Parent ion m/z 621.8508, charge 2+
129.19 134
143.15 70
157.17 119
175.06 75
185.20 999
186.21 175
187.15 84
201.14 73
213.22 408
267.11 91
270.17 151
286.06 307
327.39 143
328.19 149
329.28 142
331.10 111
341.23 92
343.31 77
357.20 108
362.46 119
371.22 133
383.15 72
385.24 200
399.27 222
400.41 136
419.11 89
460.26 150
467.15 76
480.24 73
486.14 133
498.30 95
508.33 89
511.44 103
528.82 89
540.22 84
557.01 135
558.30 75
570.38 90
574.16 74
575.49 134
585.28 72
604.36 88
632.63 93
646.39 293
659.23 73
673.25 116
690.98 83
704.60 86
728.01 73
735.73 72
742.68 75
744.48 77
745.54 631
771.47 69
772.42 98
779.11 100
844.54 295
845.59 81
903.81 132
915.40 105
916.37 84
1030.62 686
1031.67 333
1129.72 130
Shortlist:
1) IVDAVVADEAIK [0.99]
Molecular formula: C55H95N13O19
Theoretical neutral mass: 1241.6867 Da
Matched intensity: 51%
Bonds covered: 8 of 11
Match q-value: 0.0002
Neutral mass: 1241.687 Da
Fragment assignments: 460.26: y4 | 575.49: y5 +D | 646.39: y6 +A | 745.54: y7 +V | 844.54: y8 +V | 1030.62: y10 +DA | 1129.72: y11 +V | 213.22: b2 +IV | 328.19: b3 +D | 399.27: b4 +A | 498.30: b5 +V | 129.19: y1-H2O | 558.30: y5-NH3 | 480.24: b5-H2O | 185.20: a2 | 371.22: a4 | 845.59: y8 M+1 | 1031.67: y10 M+1

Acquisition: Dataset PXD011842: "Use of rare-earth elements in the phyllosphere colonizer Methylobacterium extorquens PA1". Sample: Methylorubrum extorquens PA1. Sample conditions: strain: PA1; material: bacterial cells. Proteins were proteolysed with trypsin. Recorded with HCD fragmentation (instrument: Orbitrap Fusion). Expect fragment mass errors of up to 0.5 m/z.